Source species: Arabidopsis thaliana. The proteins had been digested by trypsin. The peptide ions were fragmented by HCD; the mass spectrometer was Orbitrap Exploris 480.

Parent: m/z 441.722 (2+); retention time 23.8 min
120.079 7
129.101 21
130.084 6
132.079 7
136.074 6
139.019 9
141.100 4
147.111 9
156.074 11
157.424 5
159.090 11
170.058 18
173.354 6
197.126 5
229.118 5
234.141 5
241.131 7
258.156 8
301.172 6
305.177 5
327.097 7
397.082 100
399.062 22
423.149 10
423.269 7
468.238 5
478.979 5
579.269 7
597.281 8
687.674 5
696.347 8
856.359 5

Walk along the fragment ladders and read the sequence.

From precursor m/z 441.722 and charge 2+, the neutral mass comes to 881.429 Da.

y series | from C-terminus | start H2O + H+ (19.018):
y1 147.111: +128.093 = K
y2 234.141: +87.030 = S
y3 305.177: +71.036 = A
y4 468.238: +163.061 = Y
y5 597.281: +129.043 = E
y6 696.347: +99.066 = V
Intact peptide (MH+) less the final y ion: 186.09 = W

Match: WVEYASK, calculated mass 881.428 Da.

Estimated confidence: 0.99
What each peak is:
147.111  y1
234.141  y2
305.177  y3
468.238  y4
597.281  y5
696.347  y6
129.101  y1-18
130.084  y1-17
579.269  y5-18
258.156  a2
136.074  imm Y
159.090  imm W